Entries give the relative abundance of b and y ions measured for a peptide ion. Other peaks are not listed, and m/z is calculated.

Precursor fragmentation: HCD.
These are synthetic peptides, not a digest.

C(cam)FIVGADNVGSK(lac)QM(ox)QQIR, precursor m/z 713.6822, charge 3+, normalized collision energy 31
(175.12,999) "y1"
(208.63,24) "y3(2+)"
(288.20,482) "y2"
(346.18,40) "y5(2+)"
(416.26,260) "y3"
(421.19,39) "b3"
(510.27,225) "y7(2+)"
(544.32,396) "y4"
(553.78,61) "y8(2+)"
(577.28,211) "b5"
(582.30,94) "y9(2+)"
(691.36,327) "y5"
(746.36,66) "y12(2+)"
(810.39,30) "y14(2+)"
(819.41,566) "y6"
(976.46,9) "b9"
(1019.53,269) "y7"
(1033.48,104) "b10"
(1106.56,182) "y8"
(1163.58,362) "y9"
(1262.65,41) "y10"
(1491.72,17) "y12"

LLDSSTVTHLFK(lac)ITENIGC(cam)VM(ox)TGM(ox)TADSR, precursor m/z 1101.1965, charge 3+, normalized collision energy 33
(175.12,176) "y1"
(227.18,229) "b2"
(262.15,999) "y2"
(342.20,122) "b3"
(377.18,194) "y3"
(448.22,175) "y4"
(549.26,201) "y5"
(696.30,54) "y6"
(707.88,140) "b12(2+)"
(753.32,238) "y7"
(814.95,56) "b14(2+)"
(817.43,38) "b8"
(854.37,292) "y8"
(936.49,104) "b16(2+)"
(954.49,168) "b9"
(993.03,41) "b17(2+)"
(1001.40,253) "y9"
(1067.57,247) "b10"
(1100.47,124) "y10"
(1214.64,467) "b11"
(1317.52,82) "y12"
(1414.76,537) "b12"
(1527.84,314) "b13"
(1871.97,51) "b16"

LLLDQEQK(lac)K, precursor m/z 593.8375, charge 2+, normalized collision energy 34
(147.11,117) "y1"
(227.18,569) "b2"
(340.26,21) "b3"
(347.23,250) "y2"
(366.70,17) "y5(2+)"
(424.21,10) "y6(2+)"
(455.29,18) "b4"
(475.29,116) "y3"
(480.75,25) "y7(2+)"
(604.33,158) "y4"
(732.39,277) "y5"
(847.42,697) "y6"
(960.50,999) "y7"
(1073.58,168) "y8"

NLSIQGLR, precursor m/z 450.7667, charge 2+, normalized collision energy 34
(175.12,999) "y1"
(228.13,976) "b2"
(288.20,297) "y2"
(345.22,39) "y3"
(473.28,48) "y4"
(586.37,31) "y5"

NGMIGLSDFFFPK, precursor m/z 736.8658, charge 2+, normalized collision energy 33
(147.11,41) "y1"
(244.17,11) "y2"
(416.20,25) "b4"
(444.22,15) "y7(2+)"
(473.22,80) "b5"
(500.76,8) "y8(2+)"
(529.27,9) "y9(2+)"
(679.84,50) "y12(2+)"
(887.43,999) "y7"
(1000.51,190) "y8"
(1057.54,231) "y9"
(1358.68,8) "y12"

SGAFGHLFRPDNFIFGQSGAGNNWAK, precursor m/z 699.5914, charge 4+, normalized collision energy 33
(145.06,244) "b2"
(147.11,397) "y1"
(216.10,202) "b3"
(218.15,393) "y2"
(404.23,190) "y3"
(518.27,288) "y4"
(632.32,151) "y5"
(650.32,162) "b12(2+)"
(660.32,695) "y18(3+)"
(660.32,695) "b18(3+)"
(689.34,911) "y6"
(723.85,194) "b13(2+)"
(760.37,491) "y7"
(805.89,165) "y15(2+)"
(817.40,906) "y8"
(817.40,906) "b8"
(904.43,999) "y9"
(1089.51,144) "y11"

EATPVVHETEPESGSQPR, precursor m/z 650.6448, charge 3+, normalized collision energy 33
(175.12,34) "y1"
(201.09,254) "b2"
(272.17,160) "y2"
(302.13,65) "b3"
(316.16,9) "y6(2+)"
(400.23,40) "y3"
(429.21,579) "y8(2+)"
(487.26,83) "y4"
(544.28,330) "y5"
(631.32,999) "y6"
(677.31,178) "y12(2+)"
(726.84,63) "y13(2+)"
(734.38,19) "b7"
(760.36,377) "y7"
(776.37,26) "y14(2+)"
(824.90,338) "y15(2+)"
(857.41,931) "y8"
(875.42,96) "y16(2+)"
(964.47,27) "b9"
(986.45,106) "y9"
(1087.50,241) "y10"
(1093.52,55) "b10"
(1216.54,205) "y11"
(1353.60,142) "y12"
(1452.67,15) "y13"

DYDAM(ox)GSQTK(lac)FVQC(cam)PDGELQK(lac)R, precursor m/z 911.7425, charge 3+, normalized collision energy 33
(175.12,161) "y1"
(279.10,93) "b2"
(375.24,108) "y2"
(394.12,122) "b3"
(465.16,69) "b4"
(503.29,119) "y3"
(507.76,220) "y8(2+)"
(612.20,61) "b5"
(616.38,172) "y4"
(669.22,18) "b6"
(745.42,25) "y5"
(756.25,45) "b7"
(802.44,395) "y6"
(884.31,42) "b8"
(917.47,155) "y7"
(985.36,44) "b9"
(1014.52,999) "y8"
(1135.03,115) "y18(2+)"
(1185.47,69) "b10"
(1332.54,29) "b11"

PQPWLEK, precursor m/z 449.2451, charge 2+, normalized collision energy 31
(147.11,246) "y1"
(226.12,732) "b2"
(276.16,104) "y2"
(323.17,8) "b3"
(336.69,31) "y5(2+)"
(389.24,212) "y3"
(509.25,37) "b4"
(575.32,80) "y4"
(622.33,33) "b5"
(672.37,999) "y5"
(751.38,34) "b6"
(800.43,37) "y6"

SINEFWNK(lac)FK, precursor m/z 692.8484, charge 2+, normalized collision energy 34
(147.11,352) "y1"
(201.12,632) "b2"
(294.18,331) "y2"
(315.17,398) "b3"
(444.21,157) "b4"
(494.30,391) "y3"
(608.34,476) "y4"
(794.42,615) "y5"
(891.40,149) "b7"
(941.49,470) "y6"
(1070.53,315) "y7"
(1184.57,999) "y8"

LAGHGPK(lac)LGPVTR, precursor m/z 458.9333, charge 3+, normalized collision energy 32
(175.12,204) "y1"
(185.13,127) "b2"
(188.12,8) "y3(2+)"
(236.65,365) "y4(2+)"
(242.15,22) "b3"
(265.16,147) "y5(2+)"
(276.17,147) "y2"
(321.70,18) "y6(2+)"
(367.20,213) "b7(2+)"
(375.24,235) "y3"
(379.21,66) "b4"
(421.76,18) "y7(2+)"
(423.75,12) "b8(2+)"
(436.23,119) "b5"
(452.26,18) "b9(2+)"
(470.28,76) "y8(2+)"
(472.29,723) "y4"
(498.80,29) "y9(2+)"
(500.78,7) "b10(2+)"
(529.31,999) "y5"
(533.28,24) "b6"
(550.32,305) "b11(2+)"
(567.32,243) "y10(2+)"
(595.84,224) "y11(2+)"
(600.84,14) "b12(2+)"
(631.35,645) "y12(2+)"
(642.39,385) "y6"
(733.40,357) "b7"
(842.51,37) "y7"
(846.48,62) "b8"
(903.50,58) "b9"
(939.56,164) "y8"
(996.58,317) "y9"
(1099.63,2) "b11"